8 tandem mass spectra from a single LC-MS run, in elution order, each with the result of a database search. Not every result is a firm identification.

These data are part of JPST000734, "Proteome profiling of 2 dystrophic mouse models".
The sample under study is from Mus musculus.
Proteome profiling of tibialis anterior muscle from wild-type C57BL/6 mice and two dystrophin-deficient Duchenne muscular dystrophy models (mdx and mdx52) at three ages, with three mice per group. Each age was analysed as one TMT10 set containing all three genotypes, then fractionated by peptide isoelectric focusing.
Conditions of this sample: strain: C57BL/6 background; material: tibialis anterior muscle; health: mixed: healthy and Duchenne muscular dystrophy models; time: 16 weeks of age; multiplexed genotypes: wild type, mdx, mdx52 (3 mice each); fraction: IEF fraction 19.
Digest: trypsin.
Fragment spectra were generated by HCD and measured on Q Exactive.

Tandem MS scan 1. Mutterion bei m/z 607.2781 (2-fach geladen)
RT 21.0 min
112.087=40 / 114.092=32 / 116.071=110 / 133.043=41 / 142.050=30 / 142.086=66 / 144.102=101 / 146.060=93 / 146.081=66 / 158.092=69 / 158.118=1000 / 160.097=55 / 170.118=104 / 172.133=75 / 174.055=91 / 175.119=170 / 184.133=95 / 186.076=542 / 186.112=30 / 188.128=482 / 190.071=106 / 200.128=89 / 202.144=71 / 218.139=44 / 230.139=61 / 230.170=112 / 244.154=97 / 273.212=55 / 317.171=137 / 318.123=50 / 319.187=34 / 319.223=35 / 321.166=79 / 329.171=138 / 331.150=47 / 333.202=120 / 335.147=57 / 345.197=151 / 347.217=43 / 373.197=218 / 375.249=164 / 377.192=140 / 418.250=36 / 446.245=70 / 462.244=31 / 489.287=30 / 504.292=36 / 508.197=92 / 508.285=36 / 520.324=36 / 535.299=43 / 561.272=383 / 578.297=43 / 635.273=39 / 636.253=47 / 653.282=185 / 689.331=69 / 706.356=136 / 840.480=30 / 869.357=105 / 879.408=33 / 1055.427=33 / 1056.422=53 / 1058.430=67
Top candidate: [+229.1629]-DTDQW[+3.9949]C[+57.0215]R [90%]
Ions assigned:
  112.087 imm(R-NH3)
  133.043 imm(C(cam))
  158.092 y1-NH3+
  175.119 y1+
  230.170 whole tag
  318.123 y2-NH3+
  335.147 y2+
  345.197 b1+
  418.250 a2+
  446.245 b2+
  508.197 y3-NH3+
  561.272 b3+
  635.273 y4-H2O+
  636.253 y4-NH3+
  653.282 y4+
  689.331 b4+
  869.357 y6+
  879.408 b5+

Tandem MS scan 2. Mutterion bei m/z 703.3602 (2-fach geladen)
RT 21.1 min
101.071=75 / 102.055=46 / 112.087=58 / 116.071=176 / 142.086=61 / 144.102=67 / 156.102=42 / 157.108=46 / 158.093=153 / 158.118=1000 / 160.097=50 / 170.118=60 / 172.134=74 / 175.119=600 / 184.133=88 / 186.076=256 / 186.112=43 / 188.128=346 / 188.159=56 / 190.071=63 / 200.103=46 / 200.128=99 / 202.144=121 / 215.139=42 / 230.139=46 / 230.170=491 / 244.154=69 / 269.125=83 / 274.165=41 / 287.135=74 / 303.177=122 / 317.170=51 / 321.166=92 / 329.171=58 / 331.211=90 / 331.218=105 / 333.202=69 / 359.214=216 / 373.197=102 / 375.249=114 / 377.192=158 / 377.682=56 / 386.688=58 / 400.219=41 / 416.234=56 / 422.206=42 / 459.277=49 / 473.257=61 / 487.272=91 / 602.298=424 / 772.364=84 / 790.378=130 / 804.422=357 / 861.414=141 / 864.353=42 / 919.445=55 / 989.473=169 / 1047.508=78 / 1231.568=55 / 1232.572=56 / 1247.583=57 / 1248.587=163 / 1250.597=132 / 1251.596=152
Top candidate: [+229.1629]-EQDTSAQLER [75%]
Ions assigned:
  101.071 imm(Q)
  102.055 imm(E)
  112.087 imm(R-NH3)
  157.108 y1-H2O+
  158.093 y1-NH3+
  175.119 y1+
  230.170 whole tag
  287.135 y2-NH3+
  331.218 a1+
  359.214 b1+
  400.219 y3-NH3+
  459.277 a2+
  487.272 b2+
  602.298 b3+
  772.364 b5-H2O+
  790.378 b5+
  804.422 y7+
  861.414 b6+
  919.445 y8+
  989.473 b7+
  1047.508 y9+

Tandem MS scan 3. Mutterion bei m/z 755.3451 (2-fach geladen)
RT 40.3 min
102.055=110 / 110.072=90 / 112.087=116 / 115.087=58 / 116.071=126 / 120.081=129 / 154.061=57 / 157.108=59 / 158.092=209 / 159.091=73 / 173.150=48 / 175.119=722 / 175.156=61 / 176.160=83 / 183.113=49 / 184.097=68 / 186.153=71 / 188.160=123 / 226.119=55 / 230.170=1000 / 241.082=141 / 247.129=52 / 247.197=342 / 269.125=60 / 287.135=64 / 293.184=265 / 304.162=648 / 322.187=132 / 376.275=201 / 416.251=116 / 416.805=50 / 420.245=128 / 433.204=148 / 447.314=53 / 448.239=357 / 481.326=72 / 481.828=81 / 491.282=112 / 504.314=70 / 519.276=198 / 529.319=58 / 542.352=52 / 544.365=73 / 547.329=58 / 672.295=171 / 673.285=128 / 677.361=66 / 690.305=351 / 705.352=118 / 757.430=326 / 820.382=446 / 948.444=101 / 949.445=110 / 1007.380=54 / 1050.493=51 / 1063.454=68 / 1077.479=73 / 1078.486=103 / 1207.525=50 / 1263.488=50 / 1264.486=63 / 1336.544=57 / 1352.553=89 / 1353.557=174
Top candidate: [+229.1629]-W[+31.9898]AWDQEEER [90%]
Ions assigned:
  102.055 imm(E)
  112.087 imm(R-NH3)
  157.108 y1-H2O+
  158.092 y1-NH3+
  159.091 imm(W)
  175.119 y1+
  230.170 whole tag
  287.135 y2-NH3+
  304.162 y2+
  420.245 a1+
  433.204 y3+
  448.239 b1+
  491.282 a2+
  519.276 b2+
  672.295 y5-H2O+
  673.285 y5-NH3+
  677.361 a3+
  690.305 y5+
  705.352 b3+
  820.382 b4+
  948.444 b5+
  949.445 b5+ iso1
  1077.479 b6+

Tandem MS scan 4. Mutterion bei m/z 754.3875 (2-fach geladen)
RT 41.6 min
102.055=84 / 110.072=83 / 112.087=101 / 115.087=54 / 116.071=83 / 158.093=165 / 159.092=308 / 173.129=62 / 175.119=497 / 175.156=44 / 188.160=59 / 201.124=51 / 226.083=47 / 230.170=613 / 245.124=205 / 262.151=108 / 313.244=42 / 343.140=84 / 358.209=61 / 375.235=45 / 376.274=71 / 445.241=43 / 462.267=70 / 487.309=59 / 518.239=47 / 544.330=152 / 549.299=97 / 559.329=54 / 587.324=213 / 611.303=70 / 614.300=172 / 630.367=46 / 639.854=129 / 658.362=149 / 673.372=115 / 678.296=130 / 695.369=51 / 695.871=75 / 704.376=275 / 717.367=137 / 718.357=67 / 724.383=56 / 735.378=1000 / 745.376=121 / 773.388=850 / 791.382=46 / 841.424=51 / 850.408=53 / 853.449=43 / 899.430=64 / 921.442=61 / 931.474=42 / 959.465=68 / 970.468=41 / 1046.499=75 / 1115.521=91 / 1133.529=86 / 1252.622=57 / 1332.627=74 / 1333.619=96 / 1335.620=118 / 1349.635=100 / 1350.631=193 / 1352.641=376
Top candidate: [+229.1629]-EK[+100.0160]ADWSSLSR [90%]
Ions assigned:
  102.055 imm(E)
  112.087 imm(R-NH3)
  158.093 y1-NH3+
  159.092 imm(W)
  173.129 internal SL-CO
  175.119 y1+
  201.124 internal SL
  230.170 whole tag
  245.124 y2-NH3+
  262.151 y2+
  358.209 y3-NH3+
  375.235 y3+
  445.241 y4-NH3+
  462.267 y4+
  549.299 y5+
  559.329 a2+
  587.324 b2+
  630.367 a3+
  658.362 b3+
  717.367 y6-H2O+
  718.357 y6-NH3+
  735.378 y6+
  745.376 parent-H2O++
  773.388 b4+
  850.408 y7+
  921.442 y8+
  931.474 a5+
  959.465 b5+
  1046.499 b6+
  1115.521 b7-H2O+
  1133.529 b7+

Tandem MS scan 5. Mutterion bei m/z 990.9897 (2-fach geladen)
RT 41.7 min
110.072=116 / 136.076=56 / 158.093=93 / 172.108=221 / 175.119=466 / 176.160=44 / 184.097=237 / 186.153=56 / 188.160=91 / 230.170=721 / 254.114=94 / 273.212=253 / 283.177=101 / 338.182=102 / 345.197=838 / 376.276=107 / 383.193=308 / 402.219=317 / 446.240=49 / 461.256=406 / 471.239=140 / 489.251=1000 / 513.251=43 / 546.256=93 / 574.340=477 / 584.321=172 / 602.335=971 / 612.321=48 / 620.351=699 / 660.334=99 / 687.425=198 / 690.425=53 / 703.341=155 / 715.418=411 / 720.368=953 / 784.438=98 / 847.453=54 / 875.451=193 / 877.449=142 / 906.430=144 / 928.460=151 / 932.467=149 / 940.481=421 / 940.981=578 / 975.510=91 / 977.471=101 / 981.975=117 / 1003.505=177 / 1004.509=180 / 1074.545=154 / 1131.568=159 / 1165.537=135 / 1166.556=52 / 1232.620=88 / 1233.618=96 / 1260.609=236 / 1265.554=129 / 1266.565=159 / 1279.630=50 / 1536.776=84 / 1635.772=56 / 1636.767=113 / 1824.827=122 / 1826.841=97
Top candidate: [+229.1629]-DGSLIC[+57.0215]QAGEPGK[+100.0160]YR with an M+1 precursor [90%]
Ions assigned:
  136.076 imm(Y)
  158.093 y1-NH3+
  175.119 y1+
  230.170 whole tag
  338.182 y2+
  345.197 b1+
  383.193 internal PGK[+100.0160]
  402.219 b2+
  461.256 a3+
  471.239 b3-H2O+
  489.251 b3+
  546.256 internal PGK[+100.0160]Y
  574.340 a4+
  584.321 b4-H2O+
  602.335 b4+
  687.425 a5+
  703.341 y5-NH3+
  715.418 b5+
  720.368 y5+
  847.453 a6+
  875.451 b6+
  906.430 y7+
  975.510 a7+
  977.471 y8+
  981.975 parent-NH3++
  1003.505 b7+
  1004.509 b7+ iso1
  1074.545 b8+
  1131.568 b9+
  1232.620 a10+
  1233.618 a10+ iso1
  1260.609 b10+
  1265.554 y10+
  1266.565 y10+ iso1
  1635.772 y14+
  1636.767 y14+ iso1

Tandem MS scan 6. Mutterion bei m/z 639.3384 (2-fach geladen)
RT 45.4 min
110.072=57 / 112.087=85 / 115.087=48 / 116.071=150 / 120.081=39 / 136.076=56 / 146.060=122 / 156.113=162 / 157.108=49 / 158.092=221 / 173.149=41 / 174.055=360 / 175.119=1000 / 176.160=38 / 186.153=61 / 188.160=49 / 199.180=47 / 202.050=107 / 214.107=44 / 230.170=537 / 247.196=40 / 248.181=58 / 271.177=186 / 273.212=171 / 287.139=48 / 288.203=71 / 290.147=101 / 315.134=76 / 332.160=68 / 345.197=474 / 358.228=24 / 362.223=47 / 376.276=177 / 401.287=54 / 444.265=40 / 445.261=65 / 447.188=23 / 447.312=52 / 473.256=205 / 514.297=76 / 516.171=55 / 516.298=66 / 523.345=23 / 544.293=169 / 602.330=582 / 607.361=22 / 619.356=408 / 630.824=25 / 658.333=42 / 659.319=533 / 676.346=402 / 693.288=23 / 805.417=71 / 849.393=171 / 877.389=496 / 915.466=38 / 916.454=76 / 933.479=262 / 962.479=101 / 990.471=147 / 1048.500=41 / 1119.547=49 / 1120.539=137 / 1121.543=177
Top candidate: [+229.1629]-DQADW[+31.9898]LLR [90%]
Ions assigned:
  112.087 imm(R-NH3)
  157.108 y1-H2O+
  158.092 y1-NH3+
  175.119 y1+
  230.170 whole tag
  271.177 y2-NH3+
  288.203 y2+
  332.160 internal W[+31.9898]L
  345.197 b1+
  401.287 y3+
  445.261 a2+
  447.188 internal DW[+31.9898]L
  473.256 b2+
  516.298 a3+
  544.293 b3+
  602.330 y4-NH3+
  619.356 y4+
  630.824 parent-NH3++
  659.319 b4+
  805.417 y6+
  849.393 a5+
  877.389 b5+
  915.466 y7-H2O+
  916.454 y7-NH3+
  933.479 y7+
  962.479 a6+
  990.471 b6+

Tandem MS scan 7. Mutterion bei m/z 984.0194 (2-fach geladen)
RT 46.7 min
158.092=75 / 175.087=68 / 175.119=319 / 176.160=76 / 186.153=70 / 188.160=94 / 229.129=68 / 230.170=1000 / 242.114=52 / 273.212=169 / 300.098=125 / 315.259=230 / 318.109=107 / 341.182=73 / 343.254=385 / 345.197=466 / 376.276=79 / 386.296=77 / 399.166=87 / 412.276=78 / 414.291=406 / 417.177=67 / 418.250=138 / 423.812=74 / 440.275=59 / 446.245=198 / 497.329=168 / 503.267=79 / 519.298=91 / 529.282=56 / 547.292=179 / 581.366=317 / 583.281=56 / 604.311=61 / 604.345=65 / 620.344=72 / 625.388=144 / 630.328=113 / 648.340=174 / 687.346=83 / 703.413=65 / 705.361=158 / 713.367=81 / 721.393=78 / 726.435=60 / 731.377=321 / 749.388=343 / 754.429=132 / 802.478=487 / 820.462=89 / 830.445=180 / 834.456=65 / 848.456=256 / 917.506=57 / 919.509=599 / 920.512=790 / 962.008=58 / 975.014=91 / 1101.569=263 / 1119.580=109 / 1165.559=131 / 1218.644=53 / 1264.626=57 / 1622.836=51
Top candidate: [+229.1629]-DTTTTVW[+15.9949]DVVSATVAR [90%]
Ions assigned:
  158.092 y1-NH3+
  175.119 y1+
  229.129 y2-NH3+
  230.170 whole tag
  318.109 internal W[+15.9949]D
  345.197 b1+
  417.177 internal VW[+15.9949]D
  418.250 a2+
  446.245 b2+
  519.298 a3+
  529.282 b3-H2O+
  547.292 b3+
  604.345 y6+
  620.344 a4+
  630.328 b4-H2O+
  648.340 b4+
  703.413 y7+
  721.393 a5+
  731.377 b5-H2O+
  749.388 b5+
  802.478 y8+
  820.462 a6+
  830.445 b6-H2O+
  848.456 b6+
  917.506 y9+
  975.014 parent-H2O++
  1101.569 y10-H2O+
  1119.580 y10+
  1165.559 b8+
  1218.644 y11+
  1264.626 b9+

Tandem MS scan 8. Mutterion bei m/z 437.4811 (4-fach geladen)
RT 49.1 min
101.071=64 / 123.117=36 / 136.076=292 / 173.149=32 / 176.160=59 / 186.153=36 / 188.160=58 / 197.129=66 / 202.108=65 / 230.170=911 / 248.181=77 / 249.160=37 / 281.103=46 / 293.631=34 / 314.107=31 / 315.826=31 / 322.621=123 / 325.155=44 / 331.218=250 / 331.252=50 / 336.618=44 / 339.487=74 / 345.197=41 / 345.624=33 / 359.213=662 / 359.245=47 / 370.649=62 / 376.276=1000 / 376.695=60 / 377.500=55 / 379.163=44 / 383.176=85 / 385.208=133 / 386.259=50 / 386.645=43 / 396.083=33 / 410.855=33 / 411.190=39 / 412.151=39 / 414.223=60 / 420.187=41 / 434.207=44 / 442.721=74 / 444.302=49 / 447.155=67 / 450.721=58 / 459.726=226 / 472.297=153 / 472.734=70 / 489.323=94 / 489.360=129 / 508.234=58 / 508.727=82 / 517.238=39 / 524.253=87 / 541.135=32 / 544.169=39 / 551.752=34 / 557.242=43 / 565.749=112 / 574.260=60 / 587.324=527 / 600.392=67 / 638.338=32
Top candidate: [+229.1629]-ELDLYDNQIK[+229.1629] + a calcium ion in place of two protons (+37.947 Da) (site open) [90%]
Ions assigned:
  101.071 imm(Q)
  136.076 imm(Y)
  230.170 whole tag
  331.218 a1+
  359.213 b1+
  359.245 y1-NH3+
  376.276 y1+
  396.083 internal D[+37.9469]NQ
  434.207 y5-NH3++
  442.721 y5++
  444.302 a2+
  472.297 b2+
  489.360 y2+
  524.253 y6++
  544.169 internal LYD[+37.9469]N
  587.324 b3+
  600.392 y3-NH3+